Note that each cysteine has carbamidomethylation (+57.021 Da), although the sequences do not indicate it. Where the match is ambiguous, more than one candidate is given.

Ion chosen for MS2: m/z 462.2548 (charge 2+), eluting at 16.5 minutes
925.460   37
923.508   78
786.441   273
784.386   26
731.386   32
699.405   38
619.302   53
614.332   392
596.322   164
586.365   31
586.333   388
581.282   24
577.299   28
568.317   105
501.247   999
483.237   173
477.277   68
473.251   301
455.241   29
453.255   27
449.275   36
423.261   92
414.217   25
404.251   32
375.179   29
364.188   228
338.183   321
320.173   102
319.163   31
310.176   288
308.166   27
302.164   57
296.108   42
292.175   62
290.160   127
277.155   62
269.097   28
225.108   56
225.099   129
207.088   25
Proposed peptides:
#1 HSIYIYK (high, 99%)
Mods: none
Formula: C45H66N10O11
Intensity explained: 81%
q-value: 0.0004
Observed mass: 922.495 Da
Matched peaks: 501.247 -> b(4), 614.332 -> b(5), 586.333 -> a(5), 338.183 -> b(3), 473.251 -> a(4), 310.176 -> y(2), 786.441 -> y(6), 364.188 -> int(SIY), 483.237 -> b(4)-H2O, 596.322 -> b(5)-H2O, 225.099 -> b(2), 568.317 -> y(4)-H2O, 320.173 -> b(3)-H2O, 423.261 -> y(3), 277.155 -> int(IY), 699.405 -> y(5), 207.088 -> b(2)-H2O

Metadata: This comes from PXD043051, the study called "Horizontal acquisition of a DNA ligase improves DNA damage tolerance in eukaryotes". This sample is of Adineta vaga origin. Proteins were digested with trypsin. Instrument = timsTOF Pro.